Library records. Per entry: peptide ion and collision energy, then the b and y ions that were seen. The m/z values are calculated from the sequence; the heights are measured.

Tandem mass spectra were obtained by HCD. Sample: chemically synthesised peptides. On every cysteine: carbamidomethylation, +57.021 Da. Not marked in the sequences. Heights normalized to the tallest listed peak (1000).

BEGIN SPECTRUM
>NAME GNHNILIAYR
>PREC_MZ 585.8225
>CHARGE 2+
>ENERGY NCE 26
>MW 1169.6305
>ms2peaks
172.072  16 (b2), 175.119  106 (y1), 309.131  217 (b3), 338.182  78 (y2), 409.219  222 (y3),
423.173  214 (b4), 500.290  1000 (y8++), 522.303  178 (y4), 536.258  220 (b5), 557.312  81 (y9++),
635.388  485 (y5), 649.342  84 (b6), 748.472  299 (y6), 762.426  68 (b7), 833.463  52 (b8),
862.515  613 (y7), 999.573  72 (y8)
END SPECTRUM

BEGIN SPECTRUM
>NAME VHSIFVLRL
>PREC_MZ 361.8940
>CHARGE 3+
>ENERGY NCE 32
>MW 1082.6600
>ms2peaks
132.102  138 (y1), 237.135  504 (b2), 288.203  764 (y2), 324.167  450 (b3), 401.287  1000 (y3),
437.251  142 (b4), 500.355  702 (y4), 584.319  100 (b5)
END SPECTRUM

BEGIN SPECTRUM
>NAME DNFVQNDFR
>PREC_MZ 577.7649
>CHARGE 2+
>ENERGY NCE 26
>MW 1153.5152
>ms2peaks
175.119  41 (y1), 230.077  684 (b2), 322.187  241 (y2), 340.162  22 (y5++), 377.146  447 (b3),
389.696  16 (y6++), 437.214  53 (y3), 463.230  67 (y7++), 476.214  77 (b4), 551.257  261 (y4),
604.273  17 (b5), 679.316  1000 (y5), 778.384  659 (y6), 925.453  265 (y7)
END SPECTRUM

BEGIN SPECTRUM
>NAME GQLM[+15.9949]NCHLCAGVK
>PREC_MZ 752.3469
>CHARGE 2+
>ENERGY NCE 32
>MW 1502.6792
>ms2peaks
147.113  421 (y1), 186.087  1000 (b2), 246.181  111 (y2), 299.171  378 (b3), 303.203  314 (y3),
374.240  272 (y4), 446.207  64 (b4), 472.726  45 (y8++), 529.747  105 (y9++), 534.270  532 (y5),
560.250  22 (b5), 603.265  228 (y10++), 629.760  22 (b11++), 647.354  389 (y6), 659.807  366 (y11++),
784.413  388 (y7), 857.339  75 (b7), 944.444  270 (y8), 970.423  66 (b8), 1058.487  496 (y9),
1130.454  46 (b9), 1201.491  42 (b10), 1205.522  181 (y10), 1258.513  117 (b11), 1318.606  96 (y11),
1357.581  51 (b12)
END SPECTRUM

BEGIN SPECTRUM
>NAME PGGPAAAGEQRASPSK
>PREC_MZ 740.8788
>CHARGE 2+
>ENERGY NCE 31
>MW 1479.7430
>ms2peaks
147.113  157 (y1), 155.081  145 (b2), 212.103  254 (b3), 331.198  553 (y3), 380.193  464 (b5),
418.230  151 (y4), 451.230  725 (b6), 522.267  334 (b7), 575.784  170 (b13++), 635.331  700 (y13++),
663.842  976 (y14++), 667.826  193 (b15++), 692.352  674 (y15++), 708.331  207 (b9), 773.426  242 (y7),
959.490  992 (y9), 1030.528  1000 (y10), 1063.528  192 (b12), 1101.565  401 (y11), 1150.560  366 (b13)
END SPECTRUM

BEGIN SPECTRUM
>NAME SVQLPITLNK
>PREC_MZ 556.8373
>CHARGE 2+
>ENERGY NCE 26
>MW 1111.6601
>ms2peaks
147.113  14 (y1), 187.108  203 (b2), 261.156  40 (y2), 315.166  486 (b3), 343.216  118 (y6++),
374.240  33 (y3), 428.250  102 (b4), 463.787  80 (y8++), 475.287  82 (y4), 513.321  7 (y9++),
525.303  6 (b5), 588.372  21 (y5), 638.387  4 (b6), 685.424  1000 (y6), 739.435  4 (b7),
798.508  316 (y7), 926.567  330 (y8)
END SPECTRUM

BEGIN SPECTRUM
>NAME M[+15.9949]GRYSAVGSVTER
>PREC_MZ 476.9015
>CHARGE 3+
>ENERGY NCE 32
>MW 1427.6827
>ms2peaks
175.119  120 (y1), 203.108  9 (y3++), 205.064  5 (b2), 252.642  25 (y4++), 296.158  20 (y5++),
304.162  46 (y2), 306.134  33 (b5++), 341.652  57 (b6++), 374.203  9 (y7++), 391.187  14 (b7++),
405.209  393 (y3), 419.697  13 (b8++), 463.213  5 (b9++), 504.278  192 (y4), 524.229  10 (b4),
563.271  8 (b11++), 591.310  223 (y5), 611.261  89 (b5), 612.820  5 (y11++), 641.331  32 (y12++),
648.331  1000 (y6), 682.298  725 (b6), 747.400  97 (y7), 781.366  83 (b7), 818.437  10 (y8),
838.388  50 (b8), 925.420  24 (b9)
END SPECTRUM

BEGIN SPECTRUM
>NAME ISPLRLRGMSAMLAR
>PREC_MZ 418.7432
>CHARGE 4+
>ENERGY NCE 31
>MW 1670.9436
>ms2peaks
175.119  111 (y1), 180.124  6 (y3++), 201.123  34 (b2), 245.644  4 (y4++), 246.156  64 (y2),
359.240  111 (y3), 458.932  11 (y12+++), 490.281  44 (y4), 491.283  589 (y13+++), 499.951  9 (b14+++),
512.808  4 (b9++), 520.294  1000 (y14+++), 553.302  15 (y10++), 556.324  38 (b10++), 561.318  20 (y5),
591.842  74 (b11++), 648.350  21 (y6), 657.363  47 (b12++), 836.412  10 (y8)
END SPECTRUM